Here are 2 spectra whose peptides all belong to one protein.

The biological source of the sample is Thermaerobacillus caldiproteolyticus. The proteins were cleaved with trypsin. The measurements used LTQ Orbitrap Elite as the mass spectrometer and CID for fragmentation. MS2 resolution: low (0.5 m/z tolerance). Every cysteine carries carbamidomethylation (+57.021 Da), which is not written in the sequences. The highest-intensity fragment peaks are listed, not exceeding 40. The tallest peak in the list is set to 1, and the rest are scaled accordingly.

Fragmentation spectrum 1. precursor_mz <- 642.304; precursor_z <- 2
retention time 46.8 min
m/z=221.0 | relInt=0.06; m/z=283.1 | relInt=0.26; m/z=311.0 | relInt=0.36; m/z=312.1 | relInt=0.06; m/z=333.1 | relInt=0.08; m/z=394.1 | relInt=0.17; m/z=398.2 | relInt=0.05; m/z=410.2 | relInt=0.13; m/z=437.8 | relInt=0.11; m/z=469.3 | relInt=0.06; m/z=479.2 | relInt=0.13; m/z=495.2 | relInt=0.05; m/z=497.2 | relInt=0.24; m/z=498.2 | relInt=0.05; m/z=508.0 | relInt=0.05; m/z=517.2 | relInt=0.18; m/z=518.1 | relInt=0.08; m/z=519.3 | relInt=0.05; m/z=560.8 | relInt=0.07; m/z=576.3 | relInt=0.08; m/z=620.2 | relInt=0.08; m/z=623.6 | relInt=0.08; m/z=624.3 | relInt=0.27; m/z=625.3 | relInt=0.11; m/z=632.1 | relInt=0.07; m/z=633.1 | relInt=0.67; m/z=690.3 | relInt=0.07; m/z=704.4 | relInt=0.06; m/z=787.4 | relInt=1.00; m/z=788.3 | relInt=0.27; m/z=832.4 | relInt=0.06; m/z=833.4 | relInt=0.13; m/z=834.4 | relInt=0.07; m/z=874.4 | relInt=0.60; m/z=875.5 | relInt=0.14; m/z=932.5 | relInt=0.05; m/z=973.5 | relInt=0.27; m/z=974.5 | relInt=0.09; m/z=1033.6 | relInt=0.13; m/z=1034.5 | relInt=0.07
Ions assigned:
* 519.3 = y5
* 787.4 = y9
* 394.1 = y9++
* 874.4 = y10
* 437.8 = y10++
* 973.5 = y11
* 560.8 = y12++
* 311.0 = b2
* 410.2 = b3
* 497.2 = b4
* 479.2 = b4-H2O
* 283.1 = a2
* 469.3 = a4
* 576.3 = y6 or b5-H2O
* 498.2 = b4 M+1
* 788.3 = y9 M+1
* 875.5 = y10 M+1
* 974.5 = y11 M+1
Peptide: YFVSPGGGTDAGR (0.99)

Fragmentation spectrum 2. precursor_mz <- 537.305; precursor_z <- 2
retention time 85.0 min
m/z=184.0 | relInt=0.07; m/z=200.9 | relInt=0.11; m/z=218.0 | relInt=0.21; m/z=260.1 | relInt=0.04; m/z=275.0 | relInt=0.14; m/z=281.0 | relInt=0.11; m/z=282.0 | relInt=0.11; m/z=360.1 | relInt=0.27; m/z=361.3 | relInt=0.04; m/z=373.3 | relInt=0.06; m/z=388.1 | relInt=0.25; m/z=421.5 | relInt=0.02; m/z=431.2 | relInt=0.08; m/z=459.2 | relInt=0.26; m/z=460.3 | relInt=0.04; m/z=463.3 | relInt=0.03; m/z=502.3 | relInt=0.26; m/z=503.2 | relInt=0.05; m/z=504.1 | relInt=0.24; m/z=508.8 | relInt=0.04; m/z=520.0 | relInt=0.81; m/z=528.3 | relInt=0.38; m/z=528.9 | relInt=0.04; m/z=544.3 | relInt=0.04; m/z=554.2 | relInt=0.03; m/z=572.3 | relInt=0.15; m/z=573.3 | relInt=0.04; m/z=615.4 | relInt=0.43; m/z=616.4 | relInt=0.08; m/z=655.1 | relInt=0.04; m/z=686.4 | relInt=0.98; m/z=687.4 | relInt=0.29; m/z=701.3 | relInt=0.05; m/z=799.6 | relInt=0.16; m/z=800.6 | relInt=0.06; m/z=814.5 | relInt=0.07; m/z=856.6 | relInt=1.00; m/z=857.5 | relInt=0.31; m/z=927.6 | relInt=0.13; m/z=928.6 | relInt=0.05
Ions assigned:
* 260.1 = y2
* 373.3 = y3
* 502.3 = y4
* 615.4 = y5
* 686.4 = y6
* 799.6 = y7
* 856.6 = y8
* 508.8 = y9++
* 218.0 = b2
* 275.0 = b3
* 388.1 = b4
* 459.2 = b5
* 572.3 = b6
* 701.3 = b7
* 814.5 = b8
* 927.6 = b9
* 554.2 = b6-H2O
* 360.1 = a4
* 431.2 = a5
* 544.3 = a6
* 528.3 = p-H2O++
* 460.3 = b5 M+1
* 503.2 = y4 M+1
* 573.3 = b6 M+1
* 616.4 = y5 M+1
* 687.4 = y6 M+1
* 800.6 = y7 M+1
* 857.5 = y8 M+1
* 928.6 = b9 M+1
Peptide: GCGLAIELLK (0.99)

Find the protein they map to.
Putative aminopeptidase FrvX (HNR31_000603, A0A7W0BYV3).

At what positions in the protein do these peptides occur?
GCGLAIELLK (184-193), YFVSPGGGTDAGR (288-300).

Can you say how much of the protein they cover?
23 of 358 residues; coverage 6%.